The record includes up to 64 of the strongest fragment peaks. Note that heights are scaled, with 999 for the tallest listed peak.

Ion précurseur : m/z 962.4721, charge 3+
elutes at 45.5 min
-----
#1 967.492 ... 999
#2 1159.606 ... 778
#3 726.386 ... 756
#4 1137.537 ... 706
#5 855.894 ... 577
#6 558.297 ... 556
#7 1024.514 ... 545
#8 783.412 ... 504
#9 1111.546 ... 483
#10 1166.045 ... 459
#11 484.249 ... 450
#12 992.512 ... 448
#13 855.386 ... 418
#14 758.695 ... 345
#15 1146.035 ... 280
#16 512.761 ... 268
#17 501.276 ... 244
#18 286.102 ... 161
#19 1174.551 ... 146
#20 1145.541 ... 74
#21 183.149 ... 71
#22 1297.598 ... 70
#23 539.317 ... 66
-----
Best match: GLTGP[Oxidation]IGPP[Oxidation]GPAGAP[Oxidation]GDKGESGPSGPAGPTGAR, 0.30
Marked peaks:
-----
#1 967.492 ... 999 (y11+)
#2 1159.606 ... 778 (?)
#3 726.386 ... 756 (y8+)
#4 1137.537 ... 706 (y26++)
#5 855.894 ... 577 (y19++)
#6 558.297 ... 556 (y6+)
#7 1024.514 ... 545 (y12+)
#8 783.412 ... 504 (y9+)
#9 1111.546 ... 483 (y13+)
#10 1166.045 ... 459 (y27++)
#11 484.249 ... 450 (y11++)
#12 992.512 ... 448 (?)
#13 855.386 ... 418 (?)
#14 758.695 ... 345 (?)
#15 1146.035 ... 280 (?)
#16 512.761 ... 268 (y12++)
#17 501.276 ... 244 (y5+)
#18 286.102 ... 161 (int. P[Oxidation]GD)
#19 1174.551 ... 146 (?)
#20 1145.541 ... 74 (?)
#21 183.149 ... 71 (?)
#22 1297.598 ... 70 (y15+)
#23 539.317 ... 66 (?)
-----

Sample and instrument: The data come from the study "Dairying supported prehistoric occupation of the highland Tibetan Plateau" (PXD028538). The sample was taken from Homo sapiens. Sample details: extract: SP3 protein extraction, tryptic peptides. Proteolysis was carried out with trypsin. Instrument for these spectra: Q Exactive.